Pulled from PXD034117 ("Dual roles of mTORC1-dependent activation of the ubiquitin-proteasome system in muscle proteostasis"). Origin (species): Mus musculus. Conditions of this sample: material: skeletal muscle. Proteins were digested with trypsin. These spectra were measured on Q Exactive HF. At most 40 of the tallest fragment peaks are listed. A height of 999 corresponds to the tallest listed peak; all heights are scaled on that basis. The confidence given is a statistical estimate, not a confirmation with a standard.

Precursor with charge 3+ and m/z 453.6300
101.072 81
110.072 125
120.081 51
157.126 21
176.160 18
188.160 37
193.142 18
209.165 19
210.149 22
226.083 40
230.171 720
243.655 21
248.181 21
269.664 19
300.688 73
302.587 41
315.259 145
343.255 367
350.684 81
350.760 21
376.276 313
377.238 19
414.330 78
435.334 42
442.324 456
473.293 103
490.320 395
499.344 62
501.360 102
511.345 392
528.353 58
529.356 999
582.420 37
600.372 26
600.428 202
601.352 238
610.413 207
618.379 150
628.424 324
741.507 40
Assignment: (+229.16)-LVSVLQNK(+229.16), fairly high
Modifications: a TMT 6/10/11-plex tag on the N-terminus and a TMT 6/10/11-plex tag on K8
Monoisotopic mass: 1357.8699 Da
Bond coverage: 7 of 7
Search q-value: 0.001
Protein's organism: Mus musculus
Observed mass: 1357.868 Da
Residues whose order the peaks leave open: none
Identified fragments:
mz,ion
376.28,y1
490.32,y2
618.38,y3
343.26,b1
442.32,b2
529.36,b3
628.42,b4
741.51,b5
473.29,y2-NH3
600.37,y3-H2O
601.35,y3-NH3
511.35,b3-H2O
610.41,b4-H2O
315.26,a1
414.33,a2
501.36,a3
600.43,a4
101.07,Q immonium
230.17,tag ion